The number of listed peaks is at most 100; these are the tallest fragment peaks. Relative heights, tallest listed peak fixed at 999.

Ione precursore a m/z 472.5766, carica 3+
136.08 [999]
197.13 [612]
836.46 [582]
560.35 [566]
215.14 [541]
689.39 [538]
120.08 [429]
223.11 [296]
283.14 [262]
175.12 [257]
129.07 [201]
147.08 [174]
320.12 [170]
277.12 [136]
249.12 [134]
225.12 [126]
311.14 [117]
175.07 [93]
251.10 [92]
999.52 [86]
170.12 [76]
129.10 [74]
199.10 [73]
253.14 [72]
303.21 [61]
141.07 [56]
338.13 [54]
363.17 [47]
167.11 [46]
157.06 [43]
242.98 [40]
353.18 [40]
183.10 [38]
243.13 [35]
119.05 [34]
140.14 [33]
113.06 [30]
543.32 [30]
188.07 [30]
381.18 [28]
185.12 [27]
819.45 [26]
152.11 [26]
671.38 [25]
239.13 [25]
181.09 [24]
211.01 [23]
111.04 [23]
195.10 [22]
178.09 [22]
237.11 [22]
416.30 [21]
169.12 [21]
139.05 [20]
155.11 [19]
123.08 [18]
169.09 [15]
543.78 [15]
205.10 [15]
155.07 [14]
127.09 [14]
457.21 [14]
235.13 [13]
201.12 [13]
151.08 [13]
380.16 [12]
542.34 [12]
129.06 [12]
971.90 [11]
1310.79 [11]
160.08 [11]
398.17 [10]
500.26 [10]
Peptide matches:
* ELSSYFQ[Deamidated]SGLKR	99%
Theoretical neutral mass: 1414.7092 Da
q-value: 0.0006
Taxon: Synechococcus sp.
Observed mass: 1414.708 Da
Order not shown by the fragments: E1-L2, S8-G9
Annotated peaks:
136.08	imm Y
836.46	y7
560.35	y5
215.14	a2
689.39	y6
120.08	imm F
223.11	internal SY-CO
175.12	y1
147.08	internal SS-CO
320.12	internal SSY-H2O
277.12	internal FQ[Deamidated]
249.12	internal FQ[Deamidated]-CO
225.12	b2-H2O
175.07	internal SS
251.10	internal SY
999.52	y8
303.21	y2
338.13	internal SSY
157.06	internal SS-H2O
243.13	b2
543.32	y5-NH3
671.38	y6-H2O
416.30	y3
543.78	y9 2+
201.12	internal LS
380.16	internal SYF-H2O
542.34	y5-H2O
398.17	internal SYF
500.26	y8 2+

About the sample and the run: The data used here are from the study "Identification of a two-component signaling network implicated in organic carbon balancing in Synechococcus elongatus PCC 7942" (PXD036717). organism=Synechococcus elongatus PCC 7942 = FACHB-805. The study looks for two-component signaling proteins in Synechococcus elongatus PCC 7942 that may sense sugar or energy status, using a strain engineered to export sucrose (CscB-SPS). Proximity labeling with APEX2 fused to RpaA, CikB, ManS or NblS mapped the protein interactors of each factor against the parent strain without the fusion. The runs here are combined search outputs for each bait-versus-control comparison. Sample conditions: strain: PCC 7942; material: cells; genotype: sucrose export strain (CscB-SPS); extract: streptavidin-enriched biotinylated proteins; comparison: ManS-APEX2 bait versus parent strain without fusion. The digestion used trypsin. Measured on Q Exactive. Fragment peaks have been charge-reduced to 1+ wherever their charge could be determined.